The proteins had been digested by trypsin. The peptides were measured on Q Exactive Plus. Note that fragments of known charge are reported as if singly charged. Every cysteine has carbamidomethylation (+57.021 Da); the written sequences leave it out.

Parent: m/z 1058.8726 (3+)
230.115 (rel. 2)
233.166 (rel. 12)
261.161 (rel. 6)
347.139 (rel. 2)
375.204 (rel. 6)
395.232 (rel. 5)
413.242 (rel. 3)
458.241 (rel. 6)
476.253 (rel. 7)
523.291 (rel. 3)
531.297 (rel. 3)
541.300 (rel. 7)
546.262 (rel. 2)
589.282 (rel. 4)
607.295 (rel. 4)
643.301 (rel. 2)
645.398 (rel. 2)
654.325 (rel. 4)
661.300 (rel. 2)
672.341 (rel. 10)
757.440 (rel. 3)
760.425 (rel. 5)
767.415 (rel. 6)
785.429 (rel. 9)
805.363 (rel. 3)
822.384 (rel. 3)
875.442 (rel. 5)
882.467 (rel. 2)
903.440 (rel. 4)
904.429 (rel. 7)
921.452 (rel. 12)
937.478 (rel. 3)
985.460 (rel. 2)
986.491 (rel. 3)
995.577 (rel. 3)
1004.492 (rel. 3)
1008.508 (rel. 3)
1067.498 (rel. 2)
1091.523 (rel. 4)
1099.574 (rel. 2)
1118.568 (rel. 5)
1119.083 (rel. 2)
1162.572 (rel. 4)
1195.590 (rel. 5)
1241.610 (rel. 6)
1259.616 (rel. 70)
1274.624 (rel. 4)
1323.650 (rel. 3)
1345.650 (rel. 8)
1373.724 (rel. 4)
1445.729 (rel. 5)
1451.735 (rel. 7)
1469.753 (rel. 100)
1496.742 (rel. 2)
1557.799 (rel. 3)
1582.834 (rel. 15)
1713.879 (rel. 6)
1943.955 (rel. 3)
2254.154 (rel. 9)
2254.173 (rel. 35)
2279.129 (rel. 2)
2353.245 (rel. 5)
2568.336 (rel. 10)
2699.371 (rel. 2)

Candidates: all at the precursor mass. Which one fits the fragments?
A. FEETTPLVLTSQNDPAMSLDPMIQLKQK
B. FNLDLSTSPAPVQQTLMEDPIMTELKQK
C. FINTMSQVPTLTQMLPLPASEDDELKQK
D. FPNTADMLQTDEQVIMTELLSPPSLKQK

Answer C: FINTMSQVPTLTQMLPLPASEDDELKQK.

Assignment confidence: firm
Peaks accounted for: int(TQ) (230.115), a2 (233.166), b2 (261.161), int(NTM) (347.139), b3 (375.204), int(PTLT) (413.242), b4-18 (458.241), b4 (476.253), int(PTLTQ) (541.300), y9^2+ (546.262), b5-18 (589.282), b5 (607.295), y5 (645.398), int(PTLTQM) (672.341), y6 (760.425), b7-17 (805.363), b7 (822.384), y7 (875.442), b8-18 (903.440), b8-17 (904.429), b8 (921.452), y8-18 (986.491), y8 (1004.492), y9 (1091.523), y20-17^2+ (1119.083), y10 (1162.572), y11-18 (1241.610), y11 (1259.616), y13-18 (1451.735), y13 (1469.753), y14 (1582.834), y15 (1713.879), y20 (2254.173), y21 (2353.245), y23 (2568.336), y24 (2699.371)